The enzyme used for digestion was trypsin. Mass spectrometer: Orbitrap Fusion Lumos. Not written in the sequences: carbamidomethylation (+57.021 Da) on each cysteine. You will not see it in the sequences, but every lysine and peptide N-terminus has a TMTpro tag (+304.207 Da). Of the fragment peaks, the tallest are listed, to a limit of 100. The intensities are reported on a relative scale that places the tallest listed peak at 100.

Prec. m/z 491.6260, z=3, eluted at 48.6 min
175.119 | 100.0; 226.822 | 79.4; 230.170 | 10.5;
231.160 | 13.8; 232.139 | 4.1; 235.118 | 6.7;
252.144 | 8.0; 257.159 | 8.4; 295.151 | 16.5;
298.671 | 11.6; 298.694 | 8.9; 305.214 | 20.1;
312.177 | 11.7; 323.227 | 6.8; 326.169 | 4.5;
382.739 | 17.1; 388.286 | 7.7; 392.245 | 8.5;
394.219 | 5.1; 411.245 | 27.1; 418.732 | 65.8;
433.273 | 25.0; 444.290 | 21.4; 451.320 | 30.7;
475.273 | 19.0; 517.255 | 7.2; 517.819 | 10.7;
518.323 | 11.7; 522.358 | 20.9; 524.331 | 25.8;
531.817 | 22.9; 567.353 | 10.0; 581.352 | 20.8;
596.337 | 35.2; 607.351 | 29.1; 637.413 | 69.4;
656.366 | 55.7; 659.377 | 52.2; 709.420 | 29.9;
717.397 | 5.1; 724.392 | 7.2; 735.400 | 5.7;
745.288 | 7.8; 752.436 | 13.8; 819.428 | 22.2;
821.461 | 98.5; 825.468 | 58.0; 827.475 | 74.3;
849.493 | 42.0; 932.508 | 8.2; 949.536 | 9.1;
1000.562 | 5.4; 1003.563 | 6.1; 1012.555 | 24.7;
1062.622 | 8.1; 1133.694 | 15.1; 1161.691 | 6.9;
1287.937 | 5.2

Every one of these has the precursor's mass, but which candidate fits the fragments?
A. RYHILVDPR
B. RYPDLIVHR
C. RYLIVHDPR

Which one? B, RYPDLIVHR. How many b and y ions match? 4 for A, 16 for B and 4 for C.

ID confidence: 99%
Identified fragments: {"y1": 175.119, "y2": 312.177, "y3": 411.245, "y4": 524.331, "y5": 637.413, "y6": 752.436, "y7": 849.493, "y8": 1012.555, "b1²⁺": 231.160, "b4²⁺": 418.732, "b5": 949.536, "b5²⁺": 475.273, "b6": 1062.622, "b6²⁺": 531.817, "b7": 1161.691, "b7²⁺": 581.352, "y2-NH3": 295.151, "y3-NH3": 394.219, "b2-NH3": 607.351, "b4-NH3": 819.428, "b5-NH3": 932.508, "a7": 1133.694, "PDL internal": 326.169, "intact tag": 305.214}